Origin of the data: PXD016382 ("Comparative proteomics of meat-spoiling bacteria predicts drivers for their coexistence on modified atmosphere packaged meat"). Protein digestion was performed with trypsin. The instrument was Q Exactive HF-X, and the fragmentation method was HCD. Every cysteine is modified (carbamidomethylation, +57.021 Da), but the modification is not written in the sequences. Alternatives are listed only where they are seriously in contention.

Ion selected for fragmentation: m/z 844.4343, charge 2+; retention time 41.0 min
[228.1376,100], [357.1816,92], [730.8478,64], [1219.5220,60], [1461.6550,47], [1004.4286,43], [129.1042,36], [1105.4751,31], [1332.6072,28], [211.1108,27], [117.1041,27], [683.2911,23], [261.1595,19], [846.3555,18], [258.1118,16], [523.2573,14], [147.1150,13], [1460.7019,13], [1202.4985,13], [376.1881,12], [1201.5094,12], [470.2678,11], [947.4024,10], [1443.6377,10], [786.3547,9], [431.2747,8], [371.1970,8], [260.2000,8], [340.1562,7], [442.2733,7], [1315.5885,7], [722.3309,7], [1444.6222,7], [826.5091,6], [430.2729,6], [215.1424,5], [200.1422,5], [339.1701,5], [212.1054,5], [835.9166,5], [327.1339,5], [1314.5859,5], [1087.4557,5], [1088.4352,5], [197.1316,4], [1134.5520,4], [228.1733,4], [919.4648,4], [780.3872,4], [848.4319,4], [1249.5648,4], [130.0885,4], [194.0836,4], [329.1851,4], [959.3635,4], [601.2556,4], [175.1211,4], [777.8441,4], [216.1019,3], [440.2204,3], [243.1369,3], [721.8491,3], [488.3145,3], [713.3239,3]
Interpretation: KVPNDSQANMDDILK
Est. probability: 99%
Mods: none
Calculated mass: 1686.8247 Da
Matched intensity: 20%
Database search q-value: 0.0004
Observed mass: 1686.854 Da
Stretches of unproven order: P3-D5, S6-Q7, N9-D11
Peak identities: {"147.1150": "y1", "260.2000": "y2", "488.3145": "y4", "848.4319": "y7", "919.4648": "y8", "1134.5520": "y10", "1460.7019": "y13", "730.8478": "y13++", "780.3872": "y14++", "228.1733": "b2", "1315.5885": "b12", "129.1042": "y1-H2O", "130.0885": "y1-NH3", "721.8491": "y13-H2O++", "722.3309": "y13-NH3++", "835.9166": "precursor-NH3++"}
Probably mixed in: VQEINTGTYCFDNK [z=2] - b2 228.1376, y2 261.1595, b3 357.1816, y3 376.1881, b4 470.2678, y4 523.2573, y5 683.2911, y6 846.3555, y7 947.4024, y8 1004.4286, y9 1105.4751, y10 1219.5220, y11 1332.6072, y12 1461.6550